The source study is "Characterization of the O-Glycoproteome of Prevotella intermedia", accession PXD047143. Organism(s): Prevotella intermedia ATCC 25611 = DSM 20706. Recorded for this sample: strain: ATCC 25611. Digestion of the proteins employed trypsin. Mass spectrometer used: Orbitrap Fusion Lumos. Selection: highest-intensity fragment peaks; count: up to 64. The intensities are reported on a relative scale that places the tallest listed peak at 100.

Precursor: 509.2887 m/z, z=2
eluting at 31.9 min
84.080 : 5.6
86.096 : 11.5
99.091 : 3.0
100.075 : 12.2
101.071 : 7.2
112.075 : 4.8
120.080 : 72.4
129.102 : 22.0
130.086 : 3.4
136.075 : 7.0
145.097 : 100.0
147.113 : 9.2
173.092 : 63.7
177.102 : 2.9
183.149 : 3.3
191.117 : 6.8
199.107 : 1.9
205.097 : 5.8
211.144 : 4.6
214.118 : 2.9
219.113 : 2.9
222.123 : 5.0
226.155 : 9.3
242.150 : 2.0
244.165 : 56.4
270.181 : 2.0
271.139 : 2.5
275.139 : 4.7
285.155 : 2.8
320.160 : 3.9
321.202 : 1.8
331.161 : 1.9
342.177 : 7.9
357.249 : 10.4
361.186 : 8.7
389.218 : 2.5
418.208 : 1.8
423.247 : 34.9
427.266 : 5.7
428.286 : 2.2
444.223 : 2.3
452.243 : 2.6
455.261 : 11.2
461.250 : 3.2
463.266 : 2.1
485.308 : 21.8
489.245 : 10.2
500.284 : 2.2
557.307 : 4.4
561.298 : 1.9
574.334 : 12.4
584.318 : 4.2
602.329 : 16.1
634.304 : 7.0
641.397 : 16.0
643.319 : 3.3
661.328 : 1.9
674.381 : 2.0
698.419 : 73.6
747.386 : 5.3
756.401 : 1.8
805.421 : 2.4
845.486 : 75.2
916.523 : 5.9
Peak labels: y1 at 147.113 | y2 at 244.165 | y3 at 357.249 | y4 at 428.286 | y5 at 485.308 | y6 at 641.397 | y6++ at 321.202 | y7 at 698.419 | y8 at 845.486 | y8++ at 423.247 | y9 at 916.523 | b2 at 173.092 | b3 at 320.160 | b7 at 661.328 | y1-H2O at 129.102 | y1-NH3 at 130.086 | y2-H2O at 226.155 | b7-H2O at 643.319 | b8-H2O at 756.401 | a2 at 145.097 | parent-H2O++ at 500.284 | FG-CO internal at 177.102 | LP-CO internal at 183.149 | AF-CO internal at 191.117 | FG internal at 205.097 | LP internal at 211.144 | GK[Formyl] internal at 214.118 | AF internal at 219.113 | GAL internal at 242.150 | GK[Formyl]G internal at 271.139 | K[Formyl]GA internal at 285.155 | GK[Formyl]GA internal at 342.177 | FGK[Formyl] internal at 361.186 | FGK[Formyl]G internal at 418.208 | imm(K-NH3) at 84.080 | imm(L/I) at 86.096 | imm(F) at 120.080
Best candidate: TAFGK[Formyl]GALPK (confidence 0.90)
Molecular formula: C47H76N12O13; Error: -2.6 ppm; Share of listed intensity explained: 82%; Bond coverage: 9 of 9; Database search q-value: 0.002; Stretches of unproven order: none